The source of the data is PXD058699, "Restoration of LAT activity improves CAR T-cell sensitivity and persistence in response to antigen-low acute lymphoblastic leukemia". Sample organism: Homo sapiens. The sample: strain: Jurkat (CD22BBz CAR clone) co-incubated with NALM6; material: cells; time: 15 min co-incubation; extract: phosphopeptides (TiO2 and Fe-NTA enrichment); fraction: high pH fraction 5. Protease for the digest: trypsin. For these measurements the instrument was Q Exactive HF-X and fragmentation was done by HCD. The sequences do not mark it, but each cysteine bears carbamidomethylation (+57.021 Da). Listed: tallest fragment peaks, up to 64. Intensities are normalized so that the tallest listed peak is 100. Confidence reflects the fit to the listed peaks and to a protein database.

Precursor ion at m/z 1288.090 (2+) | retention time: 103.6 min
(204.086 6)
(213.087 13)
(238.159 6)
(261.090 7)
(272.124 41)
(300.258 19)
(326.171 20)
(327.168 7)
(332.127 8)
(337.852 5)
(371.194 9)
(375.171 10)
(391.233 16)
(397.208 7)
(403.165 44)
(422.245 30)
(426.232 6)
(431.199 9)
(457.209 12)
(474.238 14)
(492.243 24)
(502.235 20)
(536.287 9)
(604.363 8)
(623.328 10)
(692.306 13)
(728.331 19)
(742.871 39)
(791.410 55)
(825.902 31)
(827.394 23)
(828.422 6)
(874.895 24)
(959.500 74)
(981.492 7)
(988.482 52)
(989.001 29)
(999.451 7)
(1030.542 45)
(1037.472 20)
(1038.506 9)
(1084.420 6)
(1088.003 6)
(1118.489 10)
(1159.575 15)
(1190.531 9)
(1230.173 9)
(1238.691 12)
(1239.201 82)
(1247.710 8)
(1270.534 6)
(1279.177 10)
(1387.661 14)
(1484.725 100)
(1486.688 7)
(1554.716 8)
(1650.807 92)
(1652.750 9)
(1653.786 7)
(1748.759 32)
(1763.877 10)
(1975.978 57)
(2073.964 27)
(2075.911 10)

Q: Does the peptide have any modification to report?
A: Yes: phosphorylation on S10 and a heavy SILAC label on R25.

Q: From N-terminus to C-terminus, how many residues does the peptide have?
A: It contains 25 residues.

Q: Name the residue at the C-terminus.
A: R (arginine).

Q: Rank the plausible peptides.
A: AAEMVPDLPS[Phospho]PPMEAPAPASNPSGR[Label:13C(6)], 99%

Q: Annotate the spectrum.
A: 1484.725 y15, 1650.807 y17-H3PO4, 959.500 y10, 1975.978 y20-H3PO4, 791.410 y8, 988.482 y20-H3PO4^2+, 1030.542 y11, 403.165 b4, 272.124 b3, 742.871 y15^2+, 1748.759 y17, 825.902 y17-H3PO4^2+, 422.245 y4, 2073.964 y20, 874.895 y17^2+, 827.394 b8, 502.235 b5, 326.171 internal PDL, 1037.472 y20^2+, 1159.575 y12, 474.238 a5, 1387.661 y14, 213.087 internal PD, 457.209 internal EMVP, 1763.877 y18-H3PO4, 623.328 y6, 375.171 a4, 536.287 y5, 332.127 internal AEM, 261.090 internal EM, 327.168 internal APAS, 238.159 y2

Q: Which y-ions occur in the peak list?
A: y2, y4, y5, y6, y8, y10, y11, y12, y14, y15, y17 and y20.

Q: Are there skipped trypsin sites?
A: No missed cleavages.

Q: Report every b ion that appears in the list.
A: b3, b4, b5 and b8.